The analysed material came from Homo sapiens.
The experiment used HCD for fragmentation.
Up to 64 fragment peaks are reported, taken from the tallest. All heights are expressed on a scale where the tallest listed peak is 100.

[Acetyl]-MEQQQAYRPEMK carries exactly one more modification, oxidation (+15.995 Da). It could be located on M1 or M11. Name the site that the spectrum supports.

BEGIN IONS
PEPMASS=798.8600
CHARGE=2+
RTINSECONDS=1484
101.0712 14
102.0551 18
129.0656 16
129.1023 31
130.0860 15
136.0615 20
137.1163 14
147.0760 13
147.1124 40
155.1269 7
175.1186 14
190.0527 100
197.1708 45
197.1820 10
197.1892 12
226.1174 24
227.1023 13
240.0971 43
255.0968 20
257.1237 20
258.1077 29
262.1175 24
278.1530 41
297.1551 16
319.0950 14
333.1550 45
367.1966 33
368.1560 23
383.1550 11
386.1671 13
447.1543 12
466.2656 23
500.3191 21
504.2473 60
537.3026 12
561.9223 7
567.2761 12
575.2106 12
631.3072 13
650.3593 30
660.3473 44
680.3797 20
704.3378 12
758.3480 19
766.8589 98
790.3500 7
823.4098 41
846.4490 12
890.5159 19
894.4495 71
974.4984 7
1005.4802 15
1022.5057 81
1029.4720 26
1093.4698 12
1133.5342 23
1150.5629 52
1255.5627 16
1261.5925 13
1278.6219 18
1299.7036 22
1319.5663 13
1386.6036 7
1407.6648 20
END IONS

The ion evidence from b1 at 190.0527, y7 at 894.4495 and y8 at 1022.5057 matches a modified M1 and not a modification on M11. M1 carries the modification: [Acetyl]-M[Oxidation]EQQQAYRPEMK.

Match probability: 0.99
Matched peaks: imm. Q at 101.0712; imm. E at 102.0551; y1-H2O at 129.1023; y1-NH3 at 130.0860; y1 at 147.1124; b1 at 190.0527; internal PE at 227.1023; internal EQ-H2O at 240.0971; b2-CH4SO at 255.0968; internal QQ at 257.1237; internal EQ at 258.1077; y2 at 278.1530; b2 at 319.0950; internal EQQ-H2O at 368.1560; b3-CH4SO at 383.1550; internal EQQ at 386.1671; b3 at 447.1543; y4 at 504.2473; y9-NH3^2 at 567.2761; b4 at 575.2106; y10-NH3^2 at 631.3072; y5 at 660.3473; y11^2 at 704.3378; precursor-CH4SO^2 at 766.8589; precursor-NH3^2 at 790.3500; y6 at 823.4098; y7 at 894.4495; y8-NH3 at 1005.4802; y8 at 1022.5057; b8-CH4SO at 1029.4720; b8 at 1093.4698; y9-NH3 at 1133.5342; y9 at 1150.5629; b10-CH4SO at 1255.5627; y10-NH3 at 1261.5925; y10 at 1278.6219; b10 at 1319.5663; b11-CH4SO at 1386.6036; y11 at 1407.6648